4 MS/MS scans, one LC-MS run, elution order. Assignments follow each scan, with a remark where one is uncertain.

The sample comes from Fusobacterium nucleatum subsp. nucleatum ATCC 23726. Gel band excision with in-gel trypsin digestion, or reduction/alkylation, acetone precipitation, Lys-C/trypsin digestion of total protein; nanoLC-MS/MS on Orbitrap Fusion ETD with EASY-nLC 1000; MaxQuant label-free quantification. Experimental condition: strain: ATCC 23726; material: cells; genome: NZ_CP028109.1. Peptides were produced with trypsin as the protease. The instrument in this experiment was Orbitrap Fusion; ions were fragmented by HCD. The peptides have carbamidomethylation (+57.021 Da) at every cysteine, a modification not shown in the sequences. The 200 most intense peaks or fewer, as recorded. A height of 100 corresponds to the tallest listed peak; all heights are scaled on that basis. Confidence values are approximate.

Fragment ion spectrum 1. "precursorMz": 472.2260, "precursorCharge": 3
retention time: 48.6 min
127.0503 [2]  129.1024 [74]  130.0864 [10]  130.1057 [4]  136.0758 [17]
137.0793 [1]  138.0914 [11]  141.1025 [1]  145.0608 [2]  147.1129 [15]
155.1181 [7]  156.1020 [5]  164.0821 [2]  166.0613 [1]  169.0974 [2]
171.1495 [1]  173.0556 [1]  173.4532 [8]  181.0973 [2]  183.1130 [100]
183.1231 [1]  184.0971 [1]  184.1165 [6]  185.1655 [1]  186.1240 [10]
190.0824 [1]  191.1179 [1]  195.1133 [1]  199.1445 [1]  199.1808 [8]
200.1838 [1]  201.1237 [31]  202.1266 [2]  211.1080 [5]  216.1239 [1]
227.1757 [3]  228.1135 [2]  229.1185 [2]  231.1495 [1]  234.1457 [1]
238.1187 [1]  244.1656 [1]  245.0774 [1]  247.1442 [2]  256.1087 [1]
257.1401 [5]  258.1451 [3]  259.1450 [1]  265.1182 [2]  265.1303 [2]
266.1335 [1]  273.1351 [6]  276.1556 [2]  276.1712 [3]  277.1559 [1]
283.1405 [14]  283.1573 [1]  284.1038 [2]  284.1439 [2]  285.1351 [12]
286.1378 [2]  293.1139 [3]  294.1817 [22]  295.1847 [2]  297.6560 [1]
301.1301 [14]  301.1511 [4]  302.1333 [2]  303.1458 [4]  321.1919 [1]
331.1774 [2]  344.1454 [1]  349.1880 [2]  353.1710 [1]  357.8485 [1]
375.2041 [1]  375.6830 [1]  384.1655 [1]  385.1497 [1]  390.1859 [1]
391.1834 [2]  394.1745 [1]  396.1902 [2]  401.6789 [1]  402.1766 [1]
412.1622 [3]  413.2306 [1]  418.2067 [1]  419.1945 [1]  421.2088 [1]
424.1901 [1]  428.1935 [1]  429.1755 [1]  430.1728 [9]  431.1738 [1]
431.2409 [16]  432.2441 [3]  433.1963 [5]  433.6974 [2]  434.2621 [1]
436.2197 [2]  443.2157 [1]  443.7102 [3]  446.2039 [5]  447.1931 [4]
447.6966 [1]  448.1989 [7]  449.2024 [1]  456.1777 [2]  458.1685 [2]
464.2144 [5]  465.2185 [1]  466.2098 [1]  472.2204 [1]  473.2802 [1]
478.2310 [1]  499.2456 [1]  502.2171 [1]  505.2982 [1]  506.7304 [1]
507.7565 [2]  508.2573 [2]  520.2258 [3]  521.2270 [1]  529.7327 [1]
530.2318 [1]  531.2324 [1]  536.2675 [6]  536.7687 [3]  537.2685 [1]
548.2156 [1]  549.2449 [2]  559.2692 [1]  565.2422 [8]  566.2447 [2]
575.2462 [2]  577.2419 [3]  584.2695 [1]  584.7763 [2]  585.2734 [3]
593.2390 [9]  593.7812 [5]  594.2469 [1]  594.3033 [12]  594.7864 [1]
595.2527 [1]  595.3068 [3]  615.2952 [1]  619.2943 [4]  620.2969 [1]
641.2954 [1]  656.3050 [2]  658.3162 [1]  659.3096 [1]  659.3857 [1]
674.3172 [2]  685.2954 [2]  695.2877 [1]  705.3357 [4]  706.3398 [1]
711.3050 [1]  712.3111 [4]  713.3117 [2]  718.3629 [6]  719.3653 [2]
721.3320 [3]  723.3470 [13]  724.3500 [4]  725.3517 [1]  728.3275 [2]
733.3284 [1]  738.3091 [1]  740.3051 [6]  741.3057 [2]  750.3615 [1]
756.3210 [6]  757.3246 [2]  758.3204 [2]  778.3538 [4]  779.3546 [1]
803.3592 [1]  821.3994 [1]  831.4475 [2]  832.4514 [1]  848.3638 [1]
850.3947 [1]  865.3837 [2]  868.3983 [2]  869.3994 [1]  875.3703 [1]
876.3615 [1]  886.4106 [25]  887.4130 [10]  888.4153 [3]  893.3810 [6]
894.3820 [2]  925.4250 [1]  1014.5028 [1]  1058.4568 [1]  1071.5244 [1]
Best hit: EVN(+0.98)GKYEYHFK
How sure: near certain, 99%
PTMs: deamidation on N3
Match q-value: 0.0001
Observed mass: 1413.656 Da
Ion assignments:
147.1129	y1
294.1817	y2
431.2409	y3
216.1239	y3 2+
594.3033	y4
297.6560	y4 2+
723.3470	y5
886.4106	y6
443.7102	y6 2+
1014.5028	y7
507.7565	y7 2+
1071.5244	y8
536.2675	y8 2+
357.8485	y8 3+
593.7812	y9 2+
396.1902	y9 3+
229.1185	b2
344.1454	b3
129.1024	y1-H2O
130.0864	y1-NH3
276.1712	y2-H2O
413.2306	y3-H2O
705.3357	y5-H2O
353.1710	y5-H2O 2+
868.3983	y6-H2O
499.2456	y7-NH3 2+
584.7763	y9-H2O 2+
585.2734	y9-NH3 2+
211.1080	b2-H2O
674.3172	b6-H2O
803.3592	b7-H2O
201.1237	a2
301.1511	internal-N(+0.98)GK
349.1880	internal-GKY
412.1622	internal-EYH-H2O
421.2088	internal-KYE
430.1728	internal-EYH
448.1989	internal-YHF
456.1777	internal-YEY
464.2144	internal-N(+0.98)GKY
478.2310	internal-GKYE
577.2419	internal-EYHF
584.2695	internal-KYEY
593.2390	internal-YEYH
136.0758	imm Y
130.1057	y1-H2O 13C
137.0793	imm Y 13C
202.1266	a2 13C
295.1847	y2 13C
431.1738	internal-EYH 13C
432.2441	y3 13C
449.2024	internal-YHF 13C
465.2185	internal-N(+0.98)GKY 13C
508.2573	y7 2+ 13C
536.7687	y8 2+ 13C
537.2685	y8 2+ 13C2
594.2469	internal-YEYH 13C
595.3068	y4 13C
706.3398	y5-H2O 13C
724.3500	y5 13C
725.3517	y5 13C2
869.3994	y6-H2O 13C
887.4130	y6 13C
888.4153	y6 13C2

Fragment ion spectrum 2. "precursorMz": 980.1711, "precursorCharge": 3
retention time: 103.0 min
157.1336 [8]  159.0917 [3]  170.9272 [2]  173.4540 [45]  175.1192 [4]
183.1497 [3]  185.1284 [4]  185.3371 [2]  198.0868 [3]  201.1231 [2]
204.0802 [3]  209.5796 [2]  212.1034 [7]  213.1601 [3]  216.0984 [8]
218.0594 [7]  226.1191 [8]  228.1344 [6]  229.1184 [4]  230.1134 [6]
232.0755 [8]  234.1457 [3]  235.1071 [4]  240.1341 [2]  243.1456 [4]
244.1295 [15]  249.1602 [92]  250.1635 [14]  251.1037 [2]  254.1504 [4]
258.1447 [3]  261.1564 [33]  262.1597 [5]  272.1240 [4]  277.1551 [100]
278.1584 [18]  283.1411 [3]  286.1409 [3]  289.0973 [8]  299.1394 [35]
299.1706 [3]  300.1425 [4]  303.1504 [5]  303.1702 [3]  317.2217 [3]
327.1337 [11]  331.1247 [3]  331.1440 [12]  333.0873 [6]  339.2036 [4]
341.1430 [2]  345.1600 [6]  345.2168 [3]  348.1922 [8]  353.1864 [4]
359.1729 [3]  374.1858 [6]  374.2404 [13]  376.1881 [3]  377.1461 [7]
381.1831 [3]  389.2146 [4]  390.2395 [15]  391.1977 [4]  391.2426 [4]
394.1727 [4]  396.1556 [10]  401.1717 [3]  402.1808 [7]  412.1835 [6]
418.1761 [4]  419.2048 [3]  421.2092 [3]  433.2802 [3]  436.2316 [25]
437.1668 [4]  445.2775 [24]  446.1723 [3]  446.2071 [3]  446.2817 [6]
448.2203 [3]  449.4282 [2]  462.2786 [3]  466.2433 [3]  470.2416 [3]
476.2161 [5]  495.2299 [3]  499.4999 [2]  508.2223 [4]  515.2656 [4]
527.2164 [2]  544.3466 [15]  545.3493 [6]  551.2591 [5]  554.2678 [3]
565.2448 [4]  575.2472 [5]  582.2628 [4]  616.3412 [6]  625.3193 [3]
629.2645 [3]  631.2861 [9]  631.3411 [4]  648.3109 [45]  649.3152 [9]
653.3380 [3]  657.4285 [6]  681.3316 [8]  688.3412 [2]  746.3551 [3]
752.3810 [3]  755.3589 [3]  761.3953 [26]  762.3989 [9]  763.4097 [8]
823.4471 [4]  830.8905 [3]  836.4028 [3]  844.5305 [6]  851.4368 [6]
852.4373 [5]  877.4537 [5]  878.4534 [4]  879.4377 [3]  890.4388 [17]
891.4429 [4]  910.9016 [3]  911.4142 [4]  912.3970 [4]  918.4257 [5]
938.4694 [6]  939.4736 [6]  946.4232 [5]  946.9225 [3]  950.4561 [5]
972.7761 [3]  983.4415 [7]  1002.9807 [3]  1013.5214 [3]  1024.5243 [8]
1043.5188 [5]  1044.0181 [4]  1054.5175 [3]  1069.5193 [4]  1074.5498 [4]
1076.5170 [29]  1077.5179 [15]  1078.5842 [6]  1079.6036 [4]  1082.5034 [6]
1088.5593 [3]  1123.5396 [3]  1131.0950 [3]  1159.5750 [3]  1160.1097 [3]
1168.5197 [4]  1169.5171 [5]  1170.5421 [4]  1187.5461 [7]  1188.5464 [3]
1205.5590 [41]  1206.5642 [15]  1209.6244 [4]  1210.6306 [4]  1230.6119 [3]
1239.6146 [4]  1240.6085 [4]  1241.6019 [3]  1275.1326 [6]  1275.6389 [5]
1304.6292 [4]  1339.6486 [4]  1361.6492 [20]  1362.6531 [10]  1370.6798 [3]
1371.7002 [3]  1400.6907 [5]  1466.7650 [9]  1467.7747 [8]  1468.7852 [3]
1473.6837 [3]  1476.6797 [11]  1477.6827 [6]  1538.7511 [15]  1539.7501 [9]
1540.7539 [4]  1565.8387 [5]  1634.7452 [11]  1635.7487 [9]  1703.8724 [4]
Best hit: LYIACGISGATQ(+0.98)HVSGIMGSNYIVAINK
How sure: likely, 70%
Lower-ranked matches: LYIACGISGATQHVSGIMGSNYIVAINK as its M+1 isotope (long shot, 10%); other (long shot, 20%)
Observed mass: 2937.491 Da
Ion assignments (first sequence):
261.1564	y2
374.2404	y3
445.2775	y4
544.3466	y5
657.4285	y6
1078.5842	y10
1209.6244	y11
1466.7650	y14
1565.8387	y15
1074.5498	y21 2+
1131.0950	y22 2+
1239.6146	y24 2+
1275.1326	y25 2+
277.1551	b2
390.2395	b3
1002.9807	b20 2+
243.1456	y2-H2O
244.1295	y2-NH3
1230.6119	y24-H2O 2+
950.4561	b19-H2O 2+
249.1602	a2
198.0868	internal-SGA-H2O
212.1034	internal-GAT-H2O
216.0984	internal-SGA
230.1134	internal-GAT
240.1341	internal-GIS-H2O
258.1447	internal-GIS
289.0973	internal-ACG
299.1706	internal-AIN
331.1440	internal-CGI
345.1600	internal-IAC
348.1922	internal-YIA
359.1729	internal-GIMG
391.1977	internal-NYI
402.1808	internal-IACG
418.1761	internal-CGIS
508.2223	internal-YIAC
250.1635	a2 13C
262.1597	y2 13C
278.1584	b2 13C
391.2426	b3 13C
446.2817	y4 13C
545.3493	y5 13C
1210.6306	y11 13C
1275.6389	y25 2+ 13C
1467.7747	y14 13C
1468.7852	y14 13C2

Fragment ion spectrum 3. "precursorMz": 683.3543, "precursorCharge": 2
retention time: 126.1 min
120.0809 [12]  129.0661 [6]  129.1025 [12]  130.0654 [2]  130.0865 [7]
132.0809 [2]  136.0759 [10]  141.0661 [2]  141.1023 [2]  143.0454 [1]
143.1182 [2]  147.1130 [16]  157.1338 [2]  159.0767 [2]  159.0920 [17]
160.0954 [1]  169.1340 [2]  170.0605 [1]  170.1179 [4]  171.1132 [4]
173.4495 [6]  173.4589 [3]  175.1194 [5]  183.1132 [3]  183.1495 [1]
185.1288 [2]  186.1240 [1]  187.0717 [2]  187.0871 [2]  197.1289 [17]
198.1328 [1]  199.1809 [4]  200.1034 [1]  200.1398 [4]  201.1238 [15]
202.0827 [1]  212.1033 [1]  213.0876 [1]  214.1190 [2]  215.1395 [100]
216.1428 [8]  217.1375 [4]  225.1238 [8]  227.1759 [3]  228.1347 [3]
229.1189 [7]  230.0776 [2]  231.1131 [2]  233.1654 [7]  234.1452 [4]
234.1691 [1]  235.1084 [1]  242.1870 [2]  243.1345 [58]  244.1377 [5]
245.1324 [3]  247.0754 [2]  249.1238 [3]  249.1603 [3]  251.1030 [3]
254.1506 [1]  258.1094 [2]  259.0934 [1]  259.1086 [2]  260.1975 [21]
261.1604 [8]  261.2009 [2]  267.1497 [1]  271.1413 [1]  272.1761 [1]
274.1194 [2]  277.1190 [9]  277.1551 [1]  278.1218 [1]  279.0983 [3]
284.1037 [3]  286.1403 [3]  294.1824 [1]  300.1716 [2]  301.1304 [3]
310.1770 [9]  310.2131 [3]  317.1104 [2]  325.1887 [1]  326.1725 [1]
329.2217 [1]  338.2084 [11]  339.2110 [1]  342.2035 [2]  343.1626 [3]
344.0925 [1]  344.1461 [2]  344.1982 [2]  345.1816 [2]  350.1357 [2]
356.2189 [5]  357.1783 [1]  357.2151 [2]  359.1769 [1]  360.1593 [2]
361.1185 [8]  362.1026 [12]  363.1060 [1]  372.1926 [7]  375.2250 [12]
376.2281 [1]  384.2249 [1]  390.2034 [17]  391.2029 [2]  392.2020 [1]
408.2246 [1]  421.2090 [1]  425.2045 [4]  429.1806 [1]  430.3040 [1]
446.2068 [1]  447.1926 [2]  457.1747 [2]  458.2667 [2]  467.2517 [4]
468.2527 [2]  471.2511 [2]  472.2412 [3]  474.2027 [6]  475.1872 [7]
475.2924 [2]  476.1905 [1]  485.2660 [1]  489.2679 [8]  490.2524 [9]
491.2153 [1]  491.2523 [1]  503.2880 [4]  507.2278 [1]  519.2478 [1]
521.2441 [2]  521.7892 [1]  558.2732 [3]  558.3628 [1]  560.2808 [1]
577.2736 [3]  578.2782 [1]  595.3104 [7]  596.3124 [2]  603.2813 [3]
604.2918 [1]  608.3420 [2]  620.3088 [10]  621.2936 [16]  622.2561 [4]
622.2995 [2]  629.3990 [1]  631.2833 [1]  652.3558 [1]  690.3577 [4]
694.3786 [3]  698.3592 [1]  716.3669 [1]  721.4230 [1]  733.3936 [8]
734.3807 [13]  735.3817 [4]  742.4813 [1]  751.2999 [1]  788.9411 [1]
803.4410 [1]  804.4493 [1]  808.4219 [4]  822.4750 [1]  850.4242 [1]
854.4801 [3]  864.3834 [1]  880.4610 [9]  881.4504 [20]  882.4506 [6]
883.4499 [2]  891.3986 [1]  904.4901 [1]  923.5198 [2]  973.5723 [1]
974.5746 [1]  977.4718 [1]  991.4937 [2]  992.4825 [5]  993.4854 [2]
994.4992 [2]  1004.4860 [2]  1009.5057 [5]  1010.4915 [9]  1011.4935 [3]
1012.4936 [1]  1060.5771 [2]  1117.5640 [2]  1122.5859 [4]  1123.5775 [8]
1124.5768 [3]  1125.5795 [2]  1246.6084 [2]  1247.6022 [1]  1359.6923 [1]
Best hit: EILEFLMN(+0.98)DLK
How sure: very likely, 95%
PTMs: deamidation on N8
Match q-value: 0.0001
Observed mass: 1364.694 Da
Ion assignments:
147.1130	y1
260.1975	y2
375.2250	y3
490.2524	y4
621.2936	y5
734.3807	y6
881.4504	y7
1010.4915	y8
1123.5775	y9
243.1345	b2
356.2189	b3
485.2660	b4
129.1025	y1-H2O
130.0865	y1-NH3
242.1870	y2-H2O
357.2151	y3-H2O
472.2412	y4-H2O
603.2813	y5-H2O
716.3669	y6-H2O
359.1769	y6-NH3 2+
992.4825	y8-H2O
225.1238	b2-H2O
338.2084	b3-H2O
467.2517	b4-H2O
215.1395	a2
199.1809	internal-IL-CO
201.1238	internal-DL-CO
217.1375	internal-LM-CO
227.1759	internal-IL
229.1189	internal-DL
233.1654	internal-FL-CO
245.1324	internal-LM
247.0754	internal-MN(+0.98)
249.1238	internal-EF-CO
259.1086	internal-EF-H2O
261.1604	internal-FL
277.1190	internal-EF
344.1461	internal-N(+0.98)DL
360.1593	internal-LMN(+0.98)
362.1026	internal-MN(+0.98)D
372.1926	internal-LEF-H2O
390.2034	internal-LEF
392.2020	internal-FLM
475.1872	internal-LMN(+0.98)D
503.2880	internal-ILEF
507.2278	internal-FLMN(+0.98)
521.2441	internal-EFLM
120.0809	imm F
216.1428	a2 13C
234.1691	internal-FL-CO 13C
244.1377	b2 13C
261.2009	y2 13C
278.1218	internal-EF 13C
339.2110	b3-H2O 13C
363.1060	internal-MN(+0.98)D 13C
376.2281	y3 13C
391.2029	internal-LEF 13C
468.2527	b4-H2O 13C
476.1905	internal-LMN(+0.98)D 13C
491.2523	y4 13C
622.2995	y5 13C
735.3817	y6 13C
882.4506	y7 13C
883.4499	y7 13C2
993.4854	y8-H2O 13C
1011.4935	y8 13C
1012.4936	y8 13C2
1124.5768	y9 13C
1125.5795	y9 13C2

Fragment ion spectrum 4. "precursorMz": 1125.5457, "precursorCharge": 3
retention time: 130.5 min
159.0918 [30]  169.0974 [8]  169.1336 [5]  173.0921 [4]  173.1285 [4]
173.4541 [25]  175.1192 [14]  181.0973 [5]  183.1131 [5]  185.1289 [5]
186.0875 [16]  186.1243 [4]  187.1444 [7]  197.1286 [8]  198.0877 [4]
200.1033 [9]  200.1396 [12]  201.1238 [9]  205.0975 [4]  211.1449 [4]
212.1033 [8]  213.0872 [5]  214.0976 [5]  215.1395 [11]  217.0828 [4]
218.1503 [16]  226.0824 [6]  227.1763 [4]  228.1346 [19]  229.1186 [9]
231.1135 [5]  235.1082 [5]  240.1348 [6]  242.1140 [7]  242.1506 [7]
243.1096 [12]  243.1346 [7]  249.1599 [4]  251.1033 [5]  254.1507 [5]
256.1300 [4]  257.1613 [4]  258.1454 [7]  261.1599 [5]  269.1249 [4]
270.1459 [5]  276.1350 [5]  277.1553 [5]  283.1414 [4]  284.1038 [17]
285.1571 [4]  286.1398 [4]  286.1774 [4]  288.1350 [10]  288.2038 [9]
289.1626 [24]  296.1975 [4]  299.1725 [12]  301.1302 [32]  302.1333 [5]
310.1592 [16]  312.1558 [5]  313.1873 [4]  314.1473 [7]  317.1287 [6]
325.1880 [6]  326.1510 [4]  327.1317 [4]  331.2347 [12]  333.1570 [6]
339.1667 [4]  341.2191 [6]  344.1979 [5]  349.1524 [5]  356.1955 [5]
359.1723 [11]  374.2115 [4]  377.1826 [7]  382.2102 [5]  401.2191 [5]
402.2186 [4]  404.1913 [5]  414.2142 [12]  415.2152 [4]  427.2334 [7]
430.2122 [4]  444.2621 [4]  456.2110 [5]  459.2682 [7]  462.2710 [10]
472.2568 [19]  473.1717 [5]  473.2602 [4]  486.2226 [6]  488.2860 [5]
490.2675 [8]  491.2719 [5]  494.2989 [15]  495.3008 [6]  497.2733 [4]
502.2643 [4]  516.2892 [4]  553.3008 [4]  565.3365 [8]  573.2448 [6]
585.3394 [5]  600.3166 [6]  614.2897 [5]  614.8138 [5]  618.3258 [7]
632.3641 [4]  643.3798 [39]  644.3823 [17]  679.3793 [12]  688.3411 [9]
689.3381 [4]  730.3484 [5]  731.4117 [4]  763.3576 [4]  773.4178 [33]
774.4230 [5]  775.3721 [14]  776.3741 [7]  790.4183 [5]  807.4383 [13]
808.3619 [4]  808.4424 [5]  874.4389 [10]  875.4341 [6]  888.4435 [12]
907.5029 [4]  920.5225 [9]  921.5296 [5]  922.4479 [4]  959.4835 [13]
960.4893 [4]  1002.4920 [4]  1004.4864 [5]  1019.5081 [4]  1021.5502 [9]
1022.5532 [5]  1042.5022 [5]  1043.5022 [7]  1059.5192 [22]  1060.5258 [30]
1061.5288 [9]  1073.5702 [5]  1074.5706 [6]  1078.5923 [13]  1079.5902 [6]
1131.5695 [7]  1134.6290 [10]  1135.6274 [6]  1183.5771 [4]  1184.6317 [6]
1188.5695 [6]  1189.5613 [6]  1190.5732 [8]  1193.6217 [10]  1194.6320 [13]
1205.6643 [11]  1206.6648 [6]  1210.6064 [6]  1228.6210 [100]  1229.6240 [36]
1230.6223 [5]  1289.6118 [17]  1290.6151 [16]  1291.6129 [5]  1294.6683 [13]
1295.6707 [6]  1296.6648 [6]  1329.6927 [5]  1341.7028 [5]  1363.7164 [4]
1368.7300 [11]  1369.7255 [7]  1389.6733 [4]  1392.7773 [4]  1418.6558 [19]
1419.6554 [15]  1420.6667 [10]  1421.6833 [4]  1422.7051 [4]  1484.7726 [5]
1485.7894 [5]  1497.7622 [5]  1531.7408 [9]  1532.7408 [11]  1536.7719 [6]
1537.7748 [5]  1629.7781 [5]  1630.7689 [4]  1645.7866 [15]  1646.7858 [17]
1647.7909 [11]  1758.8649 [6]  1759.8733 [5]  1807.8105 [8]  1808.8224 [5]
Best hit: WNIYSGSLTWMAN(+0.98)IAQNQTDGTIQNAYLAK as its M+1 isotope
How sure: toss-up, 60%
Lower-ranked matches: WNIYSGSLTWMANIAQNQTDGTIQNAYLAK as its M+2 isotope (long shot, 15%); WNIYSGSLTWMANIAQ(+0.98)NQTDGTIQNAYLAK as its M+1 isotope (long shot, 10%); other (long shot, 15%)
Observed mass: 3373.615 Da (M+1 peak)
Ion assignments (first sequence):
218.1503	y2
331.2347	y3
494.2989	y4
565.3365	y5
679.3793	y6
807.4383	y7
920.5225	y8
1078.5923	y10
1193.6217	y11
1294.6683	y12
1536.7719	y14
301.1302	b2
414.2142	b3
808.3619	b7
200.1396	y2-H2O
201.1238	y2-NH3
790.4183	y7-NH3
284.1038	b2-NH3
1004.4864	b9-H2O
1190.5732	b10-H2O
240.1348	internal-GSL-H2O
258.1454	internal-GSL
313.1873	internal-IAQ
314.1473	internal-AQN
349.1524	internal-NAY
356.1955	internal-IQN
401.2191	internal-LTW
427.2334	internal-IAQN
159.0918	imm W
302.1333	b2 13C
415.2152	b3 13C
495.3008	y4 13C
808.4424	y7 13C
921.5296	y8 13C
1079.5902	y10 13C
1194.6320	y11 13C
1295.6707	y12 13C
1296.6648	y12 13C2
1537.7748	y14 13C